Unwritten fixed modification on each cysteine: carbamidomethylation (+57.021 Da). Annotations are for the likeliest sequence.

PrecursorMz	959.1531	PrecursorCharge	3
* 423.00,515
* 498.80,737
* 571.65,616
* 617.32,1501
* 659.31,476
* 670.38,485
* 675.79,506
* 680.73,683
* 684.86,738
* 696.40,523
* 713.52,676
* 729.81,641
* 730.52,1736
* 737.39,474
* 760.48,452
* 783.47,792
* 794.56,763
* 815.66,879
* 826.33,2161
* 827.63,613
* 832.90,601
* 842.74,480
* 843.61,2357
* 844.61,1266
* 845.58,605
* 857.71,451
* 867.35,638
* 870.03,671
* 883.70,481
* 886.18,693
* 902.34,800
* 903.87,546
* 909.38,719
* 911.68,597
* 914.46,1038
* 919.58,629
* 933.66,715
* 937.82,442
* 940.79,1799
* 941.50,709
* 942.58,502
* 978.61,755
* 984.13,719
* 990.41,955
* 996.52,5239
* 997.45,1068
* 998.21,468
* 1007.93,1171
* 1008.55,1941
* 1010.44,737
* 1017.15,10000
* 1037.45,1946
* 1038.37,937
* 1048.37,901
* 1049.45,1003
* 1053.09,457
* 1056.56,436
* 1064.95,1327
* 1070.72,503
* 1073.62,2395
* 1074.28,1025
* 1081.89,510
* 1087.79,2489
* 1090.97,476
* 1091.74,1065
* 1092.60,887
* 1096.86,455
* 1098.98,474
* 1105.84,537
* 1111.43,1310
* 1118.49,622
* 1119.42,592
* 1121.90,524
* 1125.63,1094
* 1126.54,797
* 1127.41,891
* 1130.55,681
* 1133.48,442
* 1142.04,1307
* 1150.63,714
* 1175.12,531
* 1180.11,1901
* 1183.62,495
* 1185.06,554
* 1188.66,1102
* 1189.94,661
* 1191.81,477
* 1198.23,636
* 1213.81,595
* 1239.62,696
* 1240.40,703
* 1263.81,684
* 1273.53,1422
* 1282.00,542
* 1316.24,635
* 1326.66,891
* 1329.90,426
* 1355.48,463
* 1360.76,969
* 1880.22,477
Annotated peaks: 670.38 y_5, 996.52 y_8 +PTQ, 498.80 y_8^2+, 1125.63 y_9 +E, 1239.62 y_10 +N, 1017.15 y_17^2+, 1073.62 y_18^2+ +I, 617.32 b_5, 730.52 b_6 +I, 843.61 b_7 +I, 1360.76 b_12, 940.79 b_16^2+, 978.61 y_8-18, 713.52 b_6-17, 815.66 a_7, 844.61 b_7 13C, 997.45 y_8 13C, 1126.54 y_9 13C
Hits: {"IIFNEIIPDSFAYINEPTQENLER(+10.01)": "90%"}
Calculated mass: 2874.4315 Da
Matched intensity: 35%
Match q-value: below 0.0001
Precursor neutral mass: 2874.437 Da
Order taken from the database: I1-E5, P8-A12, Y13-I14, P17-Q19, E20-R24

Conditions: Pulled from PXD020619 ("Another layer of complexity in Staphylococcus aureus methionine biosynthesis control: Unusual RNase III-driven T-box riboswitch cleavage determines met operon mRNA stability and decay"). Source organism: Staphylococcus aureus subsp. aureus str. Newman. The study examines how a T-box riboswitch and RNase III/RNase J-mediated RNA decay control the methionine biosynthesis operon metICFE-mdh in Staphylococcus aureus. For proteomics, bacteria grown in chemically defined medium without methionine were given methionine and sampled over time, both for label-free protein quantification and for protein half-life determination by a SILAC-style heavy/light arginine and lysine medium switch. The sample was digested using trypsin. Fragmentation | CID. Fragment masses are of low resolution, good to about 0.5 m/z.